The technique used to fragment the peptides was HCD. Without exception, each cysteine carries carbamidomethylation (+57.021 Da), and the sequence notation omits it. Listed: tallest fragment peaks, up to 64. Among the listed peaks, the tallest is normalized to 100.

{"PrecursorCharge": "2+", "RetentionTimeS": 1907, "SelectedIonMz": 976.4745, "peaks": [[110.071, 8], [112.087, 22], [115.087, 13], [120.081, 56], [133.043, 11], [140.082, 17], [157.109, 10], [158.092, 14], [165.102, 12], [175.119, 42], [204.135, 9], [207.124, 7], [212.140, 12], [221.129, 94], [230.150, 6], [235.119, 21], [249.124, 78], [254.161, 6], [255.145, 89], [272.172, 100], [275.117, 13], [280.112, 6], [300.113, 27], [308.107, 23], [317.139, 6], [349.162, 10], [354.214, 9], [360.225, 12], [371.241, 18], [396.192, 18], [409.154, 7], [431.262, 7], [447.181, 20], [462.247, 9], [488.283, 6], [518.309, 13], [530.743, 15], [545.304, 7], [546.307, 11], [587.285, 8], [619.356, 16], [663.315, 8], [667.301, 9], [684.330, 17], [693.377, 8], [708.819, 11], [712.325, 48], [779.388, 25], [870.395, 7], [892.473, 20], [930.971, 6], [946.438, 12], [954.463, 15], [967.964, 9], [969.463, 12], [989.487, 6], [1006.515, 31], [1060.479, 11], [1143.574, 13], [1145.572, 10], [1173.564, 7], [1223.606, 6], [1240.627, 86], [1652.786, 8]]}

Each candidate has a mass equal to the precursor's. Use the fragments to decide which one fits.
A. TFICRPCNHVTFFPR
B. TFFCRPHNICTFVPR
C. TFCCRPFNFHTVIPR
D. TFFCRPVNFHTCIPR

It is B, TFFCRPHNICTFVPR.

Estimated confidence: confident
Explained peaks:
175.119: y1
272.172: y2
371.241: y3
518.309: y4
619.356: y5
779.388: y6
892.473: y7
1006.515: y8
1143.574: y9
1240.627: y10
249.124: b2
396.192: b3
712.325: b5
946.438: b7
1060.479: b8
530.743: b8++
1173.564: b9
587.285: b9++
667.301: b10++
157.109: y1-H2O
158.092: y1-NH3
254.161: y2-H2O
255.145: y2-NH3
354.214: y3-NH3
989.487: y8-NH3
1223.606: y10-NH3
708.819: b11-H2O++
221.129: a2
684.330: a5
1145.572: a9
967.964: parent-NH3++
207.124: internal-PH-CO
235.119: internal-PH
280.112: internal-FC-CO
308.107: internal-FC
317.139: internal-CR
349.162: internal-PHN
409.154: internal-CTF
462.247: internal-PHNI
110.071: imm. H
112.087: imm. R-NH3
120.081: imm. F
133.043: imm. C(cam)